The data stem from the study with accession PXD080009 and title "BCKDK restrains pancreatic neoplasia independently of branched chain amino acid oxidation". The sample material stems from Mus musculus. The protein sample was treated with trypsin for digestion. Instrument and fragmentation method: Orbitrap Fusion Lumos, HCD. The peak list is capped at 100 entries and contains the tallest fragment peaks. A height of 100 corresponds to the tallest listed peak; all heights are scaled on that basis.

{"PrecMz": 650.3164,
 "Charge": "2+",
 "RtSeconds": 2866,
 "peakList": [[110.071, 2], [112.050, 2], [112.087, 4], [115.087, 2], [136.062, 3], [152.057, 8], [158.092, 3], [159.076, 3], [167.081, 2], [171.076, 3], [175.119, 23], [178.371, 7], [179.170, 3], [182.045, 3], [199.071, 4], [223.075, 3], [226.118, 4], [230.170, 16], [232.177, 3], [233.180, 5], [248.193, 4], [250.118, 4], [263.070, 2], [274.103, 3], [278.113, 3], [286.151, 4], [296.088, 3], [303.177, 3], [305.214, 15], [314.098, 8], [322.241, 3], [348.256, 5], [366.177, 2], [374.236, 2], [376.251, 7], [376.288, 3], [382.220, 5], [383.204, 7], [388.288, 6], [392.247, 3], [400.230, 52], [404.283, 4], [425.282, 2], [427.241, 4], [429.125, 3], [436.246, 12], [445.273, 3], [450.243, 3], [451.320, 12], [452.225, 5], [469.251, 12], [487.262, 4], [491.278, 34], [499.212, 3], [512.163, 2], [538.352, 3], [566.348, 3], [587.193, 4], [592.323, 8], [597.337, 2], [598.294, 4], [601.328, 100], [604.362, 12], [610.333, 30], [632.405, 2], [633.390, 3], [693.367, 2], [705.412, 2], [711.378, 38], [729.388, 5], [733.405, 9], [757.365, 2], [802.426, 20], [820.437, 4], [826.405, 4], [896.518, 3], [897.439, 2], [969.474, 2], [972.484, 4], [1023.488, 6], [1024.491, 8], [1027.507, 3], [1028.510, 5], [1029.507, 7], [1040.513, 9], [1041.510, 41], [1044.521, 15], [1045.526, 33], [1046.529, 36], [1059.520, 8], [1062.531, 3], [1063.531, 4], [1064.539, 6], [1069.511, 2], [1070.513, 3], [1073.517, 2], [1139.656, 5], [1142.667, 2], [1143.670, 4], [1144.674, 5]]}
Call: [TMTpro]-ADLES[Phospho]PQR
Match probability: 99%
Lower-ranked matches: none found
Precursor mass error: -0.8 ppm
Share of listed intensity explained: 45%
Source protein: Krueppel-like factor 13 (Klf13, Q9JJZ6)
Residues: 159-166
Observed mass: 1298.618 Da
Residues the ladder does not order: none
Matched peaks: 112.09 = immonium R-17; 158.09 = y1-17; 175.12 = y1; 226.12 = internal-PQ; 286.15 = y2-17; 303.18 = y2; 305.21 = tag ion; 348.26 = a1; 376.25 = b1; 382.22 = y3-18; 383.20 = y3-17; 400.23 = y3; 469.25 = y4-98; 491.28 = b2; 598.29 = y5-98; 601.33 = prec-98(2+); 604.36 = b3; 705.41 = a4; 711.38 = y6-98; 733.41 = b4; 802.43 = b5-98; 826.41 = y7-98